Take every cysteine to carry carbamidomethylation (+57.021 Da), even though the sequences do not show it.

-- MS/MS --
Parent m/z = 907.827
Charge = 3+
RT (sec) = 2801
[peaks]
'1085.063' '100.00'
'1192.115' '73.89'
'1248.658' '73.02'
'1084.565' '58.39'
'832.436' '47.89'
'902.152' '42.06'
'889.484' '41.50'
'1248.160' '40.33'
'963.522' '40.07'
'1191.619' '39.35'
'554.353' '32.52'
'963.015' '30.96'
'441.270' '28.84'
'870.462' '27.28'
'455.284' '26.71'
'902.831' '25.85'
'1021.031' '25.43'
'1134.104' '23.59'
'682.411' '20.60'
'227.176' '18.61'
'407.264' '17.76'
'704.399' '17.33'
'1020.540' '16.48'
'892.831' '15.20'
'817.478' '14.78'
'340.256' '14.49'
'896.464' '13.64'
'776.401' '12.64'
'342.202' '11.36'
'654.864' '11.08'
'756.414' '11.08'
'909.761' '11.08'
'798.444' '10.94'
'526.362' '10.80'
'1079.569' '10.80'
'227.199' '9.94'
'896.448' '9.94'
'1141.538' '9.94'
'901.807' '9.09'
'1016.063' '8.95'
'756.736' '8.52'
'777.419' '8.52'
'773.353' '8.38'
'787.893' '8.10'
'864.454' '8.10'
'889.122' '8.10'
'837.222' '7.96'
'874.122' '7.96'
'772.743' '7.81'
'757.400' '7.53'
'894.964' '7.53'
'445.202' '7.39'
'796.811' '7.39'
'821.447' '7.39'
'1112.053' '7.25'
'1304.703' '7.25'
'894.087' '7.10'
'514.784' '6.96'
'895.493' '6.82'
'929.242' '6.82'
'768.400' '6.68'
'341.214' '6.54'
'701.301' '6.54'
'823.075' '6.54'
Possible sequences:
  LLLDVQDFLIENTKFDLPAEFLK [firm, 99%]
Mods: none | Monoisotopic mass: 2720.4677 Da | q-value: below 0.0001 | Stretches of unproven order: E11-N12, T13-K14, P18-E20, F21-K23
Labelled peaks: 407.264 -> y3; 704.399 -> y6; 817.478 -> y7; 1079.569 -> y9; 654.864 -> y11++; 776.401 -> y13++; 889.484 -> y15++; 963.015 -> y16++; 1020.540 -> y17++; 1084.565 -> y18++; 1134.104 -> y19++; 1191.619 -> y20++; 1248.160 -> y21++; 832.436 -> y21+++; 1304.703 -> y22++; 227.176 -> b2; 340.256 -> b3; 455.284 -> b4; 554.353 -> b5; 682.411 -> b6; 895.493 -> b15++; 1085.063 -> b19-NH3++; 526.362 -> a5; 902.152 -> precursor-NH3+++; 342.202 -> internal-LLD; 441.270 -> internal-LLDV; 963.522 -> y16++ 13C; 1192.115 -> y20++ 13C; 1248.658 -> y21++ 13C

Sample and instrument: The sample is from Flavobacterium sp. F52. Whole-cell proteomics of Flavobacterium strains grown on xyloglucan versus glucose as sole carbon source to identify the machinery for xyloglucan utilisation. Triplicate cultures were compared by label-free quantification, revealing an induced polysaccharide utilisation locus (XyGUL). Conditions of this sample: strain: DSM2064 (UW101); material: whole cells; medium: minimal A medium with xyloglucan. The sample was digested using trypsin. Analysis was carried out on Orbitrap Fusion.